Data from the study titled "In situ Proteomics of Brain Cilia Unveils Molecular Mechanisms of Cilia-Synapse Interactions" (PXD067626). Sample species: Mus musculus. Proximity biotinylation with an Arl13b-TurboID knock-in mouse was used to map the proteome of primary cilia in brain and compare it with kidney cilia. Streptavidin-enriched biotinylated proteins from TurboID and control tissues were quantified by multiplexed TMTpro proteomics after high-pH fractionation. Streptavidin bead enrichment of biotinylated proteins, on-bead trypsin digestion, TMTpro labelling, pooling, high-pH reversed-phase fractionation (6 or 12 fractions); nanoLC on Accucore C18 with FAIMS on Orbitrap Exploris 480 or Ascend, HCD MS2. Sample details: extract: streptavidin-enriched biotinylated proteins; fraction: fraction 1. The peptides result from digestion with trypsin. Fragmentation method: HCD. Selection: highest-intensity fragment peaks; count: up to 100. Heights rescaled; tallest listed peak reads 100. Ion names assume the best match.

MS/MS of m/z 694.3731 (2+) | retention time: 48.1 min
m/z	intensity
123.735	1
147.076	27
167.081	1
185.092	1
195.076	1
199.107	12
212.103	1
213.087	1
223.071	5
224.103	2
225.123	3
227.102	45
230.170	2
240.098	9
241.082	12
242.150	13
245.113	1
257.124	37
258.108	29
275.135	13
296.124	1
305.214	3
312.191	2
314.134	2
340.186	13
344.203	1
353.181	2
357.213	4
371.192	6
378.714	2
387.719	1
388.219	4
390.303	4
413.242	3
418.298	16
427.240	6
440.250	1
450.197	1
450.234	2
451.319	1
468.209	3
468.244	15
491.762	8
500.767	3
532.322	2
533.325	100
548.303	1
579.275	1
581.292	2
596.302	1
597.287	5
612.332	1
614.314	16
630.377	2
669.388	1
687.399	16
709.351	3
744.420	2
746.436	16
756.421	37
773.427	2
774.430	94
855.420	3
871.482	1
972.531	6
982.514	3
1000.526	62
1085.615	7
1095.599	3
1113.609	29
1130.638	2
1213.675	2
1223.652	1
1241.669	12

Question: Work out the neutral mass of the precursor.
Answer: 1386.732 Da = 2 × (m/z − 1.00728).

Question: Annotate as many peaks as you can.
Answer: 147.076 y1 +Q, 275.135 y2 +Q, 388.219 y3 +L, 614.314 y5 +PE, 855.420 y8 +PGS, 418.298 b1 +(+304.21)-L, 533.325 b2 +D, 630.377 b3 +P, 687.399 b4 +G, 774.430 b5 +S, 871.482 b6 +P, 1000.526 b7 +E, 1113.609 b8 +L, 1241.669 b9 +Q, 257.124 y2-H2O, 258.108 y2-NH3, 371.192 y3-NH3, 596.302 y5-H2O, 597.287 y5-NH3, 669.388 b4-H2O, 756.421 b5-H2O, 982.514 b7-H2O, 1095.599 b8-H2O, 1223.652 b9-H2O, 390.303 a1, 746.436 a5, 972.531 a7, 1085.615 a8, 1213.675 a9, 167.081 int(SP-H2O), 185.092 int(SP), 199.107 int(PE-CO), 213.087 int(DP), 227.102 int(PE), 242.150 int(LQ), 296.124 int(SPE-H2O), 314.134 int(SPE), 340.186 int(PEL), 468.209 int(PGSPE), 468.244 int(PELQ), 581.292 int(PGSPEL), 305.214 tag ion

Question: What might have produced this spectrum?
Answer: (+304.21)-LDPGSPELQQ - secure, 99%

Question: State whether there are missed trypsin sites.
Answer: No missed cleavages.

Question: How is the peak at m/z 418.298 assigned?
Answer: The ion b1 accounts for m/z 418.298: the first residue (L), charge 1+.

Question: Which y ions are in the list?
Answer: y1, y2, y3, y5 and y8.